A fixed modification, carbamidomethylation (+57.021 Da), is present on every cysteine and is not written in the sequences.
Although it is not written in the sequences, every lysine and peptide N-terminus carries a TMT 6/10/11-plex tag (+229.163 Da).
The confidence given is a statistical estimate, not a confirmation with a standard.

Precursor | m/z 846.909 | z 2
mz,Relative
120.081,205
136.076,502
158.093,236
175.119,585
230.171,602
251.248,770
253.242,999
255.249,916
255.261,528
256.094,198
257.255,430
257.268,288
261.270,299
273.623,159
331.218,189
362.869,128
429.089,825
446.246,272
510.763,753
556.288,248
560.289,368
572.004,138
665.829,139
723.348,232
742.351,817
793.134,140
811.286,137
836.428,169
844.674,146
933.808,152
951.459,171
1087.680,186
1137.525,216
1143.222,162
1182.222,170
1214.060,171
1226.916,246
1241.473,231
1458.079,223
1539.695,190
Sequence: TDNYIDGEYFAR (prob. 0.99)
Modified residues: only the fixed ones | Theoretical neutral mass: 1691.7994 Da | Explained intensity: 36% | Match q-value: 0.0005 | Measured neutral mass: 1691.803 Da
Interpreted peaks:
- immonium F, 120.08
- immonium Y, 136.08
- y(1)-NH3, 158.09
- y(1), 175.12
- tag ion, 230.17
- b(1), 331.22
- b(2), 446.25
- y(4), 556.29
- b(3), 560.29
- b(4), 723.35
- y(6), 742.35
- b(5), 836.43
- b(6), 951.46
- b(8), 1137.53

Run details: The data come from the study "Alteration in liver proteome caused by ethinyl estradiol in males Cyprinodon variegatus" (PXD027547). Derived from Cyprinodon variegatus. Sample conditions: run type: fraction series; material: liver; sex: male; TMT mix: 5 ethinyl estradiol 100 ng/L pools and 5 solvent control (DMSO) pools; time: 7 days exposure. Protein cleavage by trypsin. Instrument = LTQ Orbitrap Elite.